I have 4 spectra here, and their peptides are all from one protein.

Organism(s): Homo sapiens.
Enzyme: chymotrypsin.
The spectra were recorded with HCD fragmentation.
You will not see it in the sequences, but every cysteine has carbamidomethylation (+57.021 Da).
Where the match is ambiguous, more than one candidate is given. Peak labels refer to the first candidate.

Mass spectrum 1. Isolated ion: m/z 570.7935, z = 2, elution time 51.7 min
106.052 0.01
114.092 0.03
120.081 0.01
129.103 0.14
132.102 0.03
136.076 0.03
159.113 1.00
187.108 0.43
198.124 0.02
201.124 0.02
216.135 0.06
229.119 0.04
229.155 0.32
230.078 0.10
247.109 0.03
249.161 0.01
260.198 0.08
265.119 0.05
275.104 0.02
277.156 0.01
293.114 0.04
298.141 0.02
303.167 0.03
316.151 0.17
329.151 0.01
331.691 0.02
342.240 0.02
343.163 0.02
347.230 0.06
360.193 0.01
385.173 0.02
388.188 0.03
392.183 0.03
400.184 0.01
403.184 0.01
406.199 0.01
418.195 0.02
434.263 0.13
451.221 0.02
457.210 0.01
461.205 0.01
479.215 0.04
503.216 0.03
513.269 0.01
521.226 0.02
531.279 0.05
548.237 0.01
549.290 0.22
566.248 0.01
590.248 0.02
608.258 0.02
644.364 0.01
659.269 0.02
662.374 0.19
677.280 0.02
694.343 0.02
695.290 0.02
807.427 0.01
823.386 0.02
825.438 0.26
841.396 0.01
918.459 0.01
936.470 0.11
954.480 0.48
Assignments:
* 132.102 = y1 +L
* 260.198 = y2 +K
* 347.230 = y3 +S
* 434.263 = y4 +S
* 549.290 = y5 +D
* 662.374 = y6 +L
* 331.691 = y6^2+
* 825.438 = y7 +Y
* 954.480 = y8 +E
* 187.108 = b2 +SV
* 316.151 = b3 +E
* 479.215 = b4 +Y
* 114.092 = y1-H2O
* 531.279 = y5-H2O
* 644.364 = y6-H2O
* 807.427 = y7-H2O
* 936.470 = y8-H2O
* 298.141 = b3-H2O
* 461.205 = b4-H2O
* 159.113 = a2
* 451.221 = a4
* 198.124 = int. SK-H2O
* 201.124 = int. VE-CO
* 216.135 = int. SK
* 229.119 = int. VE
* 249.161 = int. YL-CO
* 265.119 = int. EY-CO
* 275.104 = int. EY-H2O
* 277.156 = int. YL
* 293.114 = int. EY
* 303.167 = int. SSK
* 388.188 = int. EYL-H2O
* 392.183 = int. VEY
* 403.184 = int. LDSS
* 406.199 = int. EYL
* 418.195 = int. DSSK
* 521.226 = int. EYLD
* 136.076 = Imm-Y
First choice: SVEYLDSSKL, probability 0.99

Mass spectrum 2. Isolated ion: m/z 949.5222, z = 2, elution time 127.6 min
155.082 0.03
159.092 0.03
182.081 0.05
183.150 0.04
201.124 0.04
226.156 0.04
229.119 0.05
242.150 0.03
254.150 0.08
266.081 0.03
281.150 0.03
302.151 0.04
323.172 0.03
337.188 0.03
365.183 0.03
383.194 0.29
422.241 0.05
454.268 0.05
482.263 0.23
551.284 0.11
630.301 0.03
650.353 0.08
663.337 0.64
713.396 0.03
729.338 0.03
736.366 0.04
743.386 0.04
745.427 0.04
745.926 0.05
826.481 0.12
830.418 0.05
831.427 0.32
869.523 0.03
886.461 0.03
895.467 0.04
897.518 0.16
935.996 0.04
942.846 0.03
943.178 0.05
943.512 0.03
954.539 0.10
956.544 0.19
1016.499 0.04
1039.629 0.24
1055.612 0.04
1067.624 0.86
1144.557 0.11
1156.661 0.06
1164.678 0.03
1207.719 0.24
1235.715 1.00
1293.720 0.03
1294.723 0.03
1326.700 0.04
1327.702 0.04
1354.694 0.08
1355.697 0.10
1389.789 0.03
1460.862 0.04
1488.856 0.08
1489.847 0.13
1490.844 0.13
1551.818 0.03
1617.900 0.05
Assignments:
* 182.081 = y1 +Y
* 281.150 = y2 +V
* 663.337 = y6
* 831.427 = y8 +PA
* 242.150 = b2 +LQ
* 713.396 = b6
* 826.481 = b7 +L
* 897.518 = b8 +A
* 954.539 = b9 +G
* 1067.624 = b10 +L
* 1164.678 = b11 +P
* 1235.715 = b12 +A
* 1389.789 = b14 +PG
* 1488.856 = b15 +V
* 1617.900 = b16 +E
* 869.523 = a8
* 1039.629 = a10
* 1207.719 = a12
* 1460.862 = a15
* 155.082 = int. PG
* 201.124 = int. DL-CO
* 229.119 = int. DL
* 254.150 = int. PGV
* 323.172 = int. PAPG
* 383.194 = int. PGVE
* 422.241 = int. PAPGV
* 482.263 = int. PGVEV
* 551.284 = int. PAPGVE
* 1489.847 = b15 13C
* 1490.844 = b15 13C2
First choice: LQSRDLLAGLPAPGVEVY, probability 0.99

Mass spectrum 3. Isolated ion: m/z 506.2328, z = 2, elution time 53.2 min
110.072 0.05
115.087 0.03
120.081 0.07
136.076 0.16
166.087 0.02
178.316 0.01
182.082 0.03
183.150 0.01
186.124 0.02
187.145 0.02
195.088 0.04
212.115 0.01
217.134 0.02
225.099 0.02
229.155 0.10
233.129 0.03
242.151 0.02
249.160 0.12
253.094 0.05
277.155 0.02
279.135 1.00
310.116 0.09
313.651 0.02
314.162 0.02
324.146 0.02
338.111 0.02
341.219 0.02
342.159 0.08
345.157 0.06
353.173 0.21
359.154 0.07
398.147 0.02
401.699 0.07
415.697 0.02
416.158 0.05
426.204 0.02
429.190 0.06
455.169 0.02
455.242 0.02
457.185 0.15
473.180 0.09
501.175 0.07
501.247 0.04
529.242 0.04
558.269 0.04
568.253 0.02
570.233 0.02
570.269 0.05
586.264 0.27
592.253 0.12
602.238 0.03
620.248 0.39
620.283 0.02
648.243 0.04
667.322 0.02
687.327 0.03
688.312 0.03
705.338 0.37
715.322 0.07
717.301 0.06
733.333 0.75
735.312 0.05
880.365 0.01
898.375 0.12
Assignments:
* 182.082 = y1 +Y
* 279.135 = y2 +P
* 426.204 = y3 +F
* 620.283 = y5 +HG
* 735.312 = y6 +D
* 898.375 = y7 +Y
* 277.155 = b2 +IY
* 529.242 = b4 +DH
* 586.264 = b5 +G
* 733.333 = b6 +F
* 415.697 = b7^2+ +P
* 717.301 = y6-H2O
* 359.154 = y6-H2O^2+
* 880.365 = y7-H2O
* 568.253 = b5-H2O
* 715.322 = b6-H2O
* 249.160 = a2
* 501.247 = a4
* 558.269 = a5
* 705.338 = a6
* 195.088 = int. HG
* 225.099 = int. DH-CO
* 253.094 = int. DH
* 310.116 = int. DHG
* 342.159 = int. HGF
* 416.158 = int. YDH
* 457.185 = int. DHGF
* 473.180 = int. YDHG
* 110.072 = Imm-H
* 120.081 = Imm-F
* 136.076 = Imm-Y
First choice: IYDHGFPY, probability 0.99

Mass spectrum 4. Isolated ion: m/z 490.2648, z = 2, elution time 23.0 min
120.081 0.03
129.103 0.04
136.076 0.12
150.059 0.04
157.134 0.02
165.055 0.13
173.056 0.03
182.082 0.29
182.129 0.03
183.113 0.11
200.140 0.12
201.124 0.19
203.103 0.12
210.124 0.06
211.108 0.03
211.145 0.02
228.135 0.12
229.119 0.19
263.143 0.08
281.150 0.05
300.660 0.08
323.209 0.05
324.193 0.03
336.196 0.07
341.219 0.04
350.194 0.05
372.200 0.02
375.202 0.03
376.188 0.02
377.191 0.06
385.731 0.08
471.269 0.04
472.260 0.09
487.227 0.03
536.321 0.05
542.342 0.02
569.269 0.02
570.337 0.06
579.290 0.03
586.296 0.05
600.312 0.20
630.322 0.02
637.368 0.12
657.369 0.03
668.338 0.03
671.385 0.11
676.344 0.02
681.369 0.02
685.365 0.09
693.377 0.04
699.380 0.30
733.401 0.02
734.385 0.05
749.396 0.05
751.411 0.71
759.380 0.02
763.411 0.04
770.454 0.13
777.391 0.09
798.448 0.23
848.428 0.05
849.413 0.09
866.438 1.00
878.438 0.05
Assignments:
* 182.082 = y1 +Y
* 281.150 = y2 +V
* 536.321 = y4 +RV
* 637.368 = y5 +T
* 751.411 = y6 +N
* 866.438 = y7 +D
* 229.119 = b2 +ID
* 600.312 = b5 +NTR
* 300.660 = b5^2+
* 699.380 = b6 +V
* 350.194 = b6^2+
* 798.448 = b7 +V
* 733.401 = y6-H2O
* 734.385 = y6-NH3
* 848.428 = y7-H2O
* 849.413 = y7-NH3
* 211.108 = b2-H2O
* 681.369 = b6-H2O
* 201.124 = a2
* 671.385 = a6
* 770.454 = a7
* 372.200 = int. NTR
* 471.269 = int. NTRV
* 487.227 = int. DNTR
* 136.076 = Imm-Y
First choice: IDNTRVVY, probability 0.99

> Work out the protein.
Phosphatidylcholine-sterol acyltransferase (LCAT, P04180).

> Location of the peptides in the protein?
IDNTRVVY (100-107), SVEYLDSSKL (132-141), LQSRDLLAGLPAPGVEVY (319-336), IYDHGFPY (350-357).

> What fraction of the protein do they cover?
Residue count: 44 covered of 440 total (10%).